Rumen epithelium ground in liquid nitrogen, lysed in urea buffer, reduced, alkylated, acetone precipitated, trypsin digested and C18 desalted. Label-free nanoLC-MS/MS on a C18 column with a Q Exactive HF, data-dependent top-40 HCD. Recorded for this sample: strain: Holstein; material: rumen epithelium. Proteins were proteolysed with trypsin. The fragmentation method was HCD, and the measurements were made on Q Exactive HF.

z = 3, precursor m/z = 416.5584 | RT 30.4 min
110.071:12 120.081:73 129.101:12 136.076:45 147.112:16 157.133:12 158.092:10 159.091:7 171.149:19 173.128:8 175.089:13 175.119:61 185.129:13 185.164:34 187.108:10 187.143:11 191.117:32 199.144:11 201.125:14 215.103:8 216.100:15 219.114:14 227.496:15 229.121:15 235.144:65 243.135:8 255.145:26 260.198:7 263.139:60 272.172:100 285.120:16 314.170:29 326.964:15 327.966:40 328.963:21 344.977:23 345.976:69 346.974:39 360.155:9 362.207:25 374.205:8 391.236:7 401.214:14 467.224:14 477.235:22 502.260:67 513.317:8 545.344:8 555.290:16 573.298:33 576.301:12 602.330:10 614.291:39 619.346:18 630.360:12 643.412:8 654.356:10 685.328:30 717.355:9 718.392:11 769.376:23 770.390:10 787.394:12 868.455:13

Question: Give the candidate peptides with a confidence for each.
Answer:
1. VYVVDVATEPR, 99%

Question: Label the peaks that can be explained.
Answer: 136.076 immonium Y, 158.092 y1-NH3, 171.149 int. VV-CO, 175.119 y1, 187.108 int. VD-CO, 199.144 int. VV, 215.103 int. VD, 235.144 a2, 255.145 y2-NH3, 263.139 b2, 272.172 y2, 314.170 int. VVD, 362.207 b3, 401.214 y3, 477.235 int. YVVD, 502.260 y4, 555.290 y5-H2O, 573.298 y5, 576.301 b5, 654.356 y6-H2O, 769.376 y7-H2O, 787.394 y7, 868.455 y8-H2O

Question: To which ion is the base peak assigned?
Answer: Peak at m/z 272.172, assigned y2: the last 2 residues (PR), charge 1+.

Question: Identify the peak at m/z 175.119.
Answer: Peak m/z 175.119 -> y1: the last residue (R), charge 1+.

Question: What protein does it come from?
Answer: Methanethiol oxidase (SELENBP1, Q2KJ32), residues 104 to 114.